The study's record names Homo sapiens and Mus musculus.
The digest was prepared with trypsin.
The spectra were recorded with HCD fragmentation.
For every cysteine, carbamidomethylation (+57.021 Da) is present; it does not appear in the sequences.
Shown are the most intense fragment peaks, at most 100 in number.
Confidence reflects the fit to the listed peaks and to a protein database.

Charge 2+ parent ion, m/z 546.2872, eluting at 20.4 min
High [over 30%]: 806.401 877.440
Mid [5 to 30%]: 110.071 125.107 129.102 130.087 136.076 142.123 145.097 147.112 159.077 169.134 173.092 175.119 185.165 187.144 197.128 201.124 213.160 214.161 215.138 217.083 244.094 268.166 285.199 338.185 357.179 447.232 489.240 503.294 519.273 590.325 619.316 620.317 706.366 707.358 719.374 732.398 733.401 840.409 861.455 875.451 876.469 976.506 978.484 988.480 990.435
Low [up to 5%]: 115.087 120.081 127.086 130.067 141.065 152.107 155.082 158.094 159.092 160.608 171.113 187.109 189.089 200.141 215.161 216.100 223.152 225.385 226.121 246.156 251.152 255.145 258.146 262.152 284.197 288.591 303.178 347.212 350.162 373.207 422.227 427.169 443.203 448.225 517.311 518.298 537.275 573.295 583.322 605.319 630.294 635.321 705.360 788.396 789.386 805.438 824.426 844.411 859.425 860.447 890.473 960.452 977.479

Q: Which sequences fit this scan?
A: LTASESSLQR (0.99)

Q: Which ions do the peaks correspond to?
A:
- 175.119: y1
- 303.178: y2
- 503.294: y4
- 590.325: y5
- 719.374: y6
- 806.401: y7
- 877.440: y8
- 978.484: y9
- 215.138: b2
- 373.207: b4
- 158.094: y1-NH3
- 573.295: y5-NH3
- 788.396: y7-H2O
- 859.425: y8-H2O
- 197.128: b2-H2O
- 268.166: b3-H2O
- 187.144: a2
- 141.065: internal-AS-H2O
- 145.097: internal-TA-CO
- 155.082: internal-TA-H2O
- 159.077: internal-AS
- 173.092: internal-TA
- 189.089: internal-SE-CO
- 201.124: internal-SL
- 217.083: internal-SE

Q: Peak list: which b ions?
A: b2 and b4.